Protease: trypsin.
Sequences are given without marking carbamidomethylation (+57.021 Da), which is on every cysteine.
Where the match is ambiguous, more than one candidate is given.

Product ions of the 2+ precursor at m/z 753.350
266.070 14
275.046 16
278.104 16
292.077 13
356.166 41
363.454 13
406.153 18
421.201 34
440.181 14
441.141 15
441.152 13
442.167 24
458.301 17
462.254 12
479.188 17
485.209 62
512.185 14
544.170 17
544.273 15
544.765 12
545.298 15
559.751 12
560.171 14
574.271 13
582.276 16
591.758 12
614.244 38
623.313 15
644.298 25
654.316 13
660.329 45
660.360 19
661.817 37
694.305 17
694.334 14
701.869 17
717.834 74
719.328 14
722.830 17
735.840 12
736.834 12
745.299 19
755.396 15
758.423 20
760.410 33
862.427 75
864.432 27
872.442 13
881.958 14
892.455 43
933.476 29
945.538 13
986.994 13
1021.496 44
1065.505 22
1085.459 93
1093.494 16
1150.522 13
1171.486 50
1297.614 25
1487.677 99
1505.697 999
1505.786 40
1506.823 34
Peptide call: AHFEEMTSDLLGR (prob. 90%)
Modifications: none | Elemental formula: C64H100N18O22S | Share of listed intensity explained: 54% | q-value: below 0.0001 | Residues the ladder does not order: S8-D9, L10-R13
Interpreted peaks:
1505.697	precursor
717.834	y12^2
485.209	b4
1021.496	y9
892.455	y8
356.166	b3
614.244	b5
1297.614	y11
745.299	b6
660.360	y6
458.301	y4
1150.522	y10